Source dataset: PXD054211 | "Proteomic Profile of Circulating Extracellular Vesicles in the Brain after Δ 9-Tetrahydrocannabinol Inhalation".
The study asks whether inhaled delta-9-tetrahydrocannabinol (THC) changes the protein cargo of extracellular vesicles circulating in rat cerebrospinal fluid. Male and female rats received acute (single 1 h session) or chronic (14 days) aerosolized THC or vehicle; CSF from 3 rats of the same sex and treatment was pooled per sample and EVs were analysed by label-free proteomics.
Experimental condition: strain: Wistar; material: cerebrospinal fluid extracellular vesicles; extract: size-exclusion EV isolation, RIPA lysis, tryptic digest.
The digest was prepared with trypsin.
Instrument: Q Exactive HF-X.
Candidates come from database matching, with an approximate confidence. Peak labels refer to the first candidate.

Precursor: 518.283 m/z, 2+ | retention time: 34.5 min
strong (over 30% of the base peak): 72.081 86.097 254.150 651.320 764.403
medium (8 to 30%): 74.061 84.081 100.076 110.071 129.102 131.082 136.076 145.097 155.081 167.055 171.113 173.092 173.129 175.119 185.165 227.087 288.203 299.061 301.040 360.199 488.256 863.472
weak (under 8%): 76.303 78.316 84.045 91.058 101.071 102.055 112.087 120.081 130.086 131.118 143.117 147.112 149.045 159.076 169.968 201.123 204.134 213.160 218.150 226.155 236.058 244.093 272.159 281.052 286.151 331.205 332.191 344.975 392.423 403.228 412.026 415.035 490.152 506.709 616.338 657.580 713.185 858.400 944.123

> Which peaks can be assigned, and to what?
175.12 is y(1) +R, 360.20 is y(3) +GQ, 488.26 is y(4) +Q, 651.32 is y(5) +Y, 764.40 is y(6) +L, 863.47 is y(7) +V, 173.09 is b(2) +AT, 272.16 is b(3) +V, 286.15 is y(2)-17, 155.08 is b(2)-18, 254.15 is b(3)-18, 145.10 is a(2), 173.13 is int TV-28, 185.17 is int VL-28, 201.12 is int TV, 213.16 is int VL, 72.08 is imm(V), 74.06 is imm(T), 84.05 is imm(Q-17), 86.10 is imm(L/I), 101.07 is imm(Q), 112.09 is imm(R-17), 136.08 is imm(Y)

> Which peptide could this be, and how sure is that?
* ATVLYQGQR, 0.99

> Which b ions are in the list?
b2 and b3.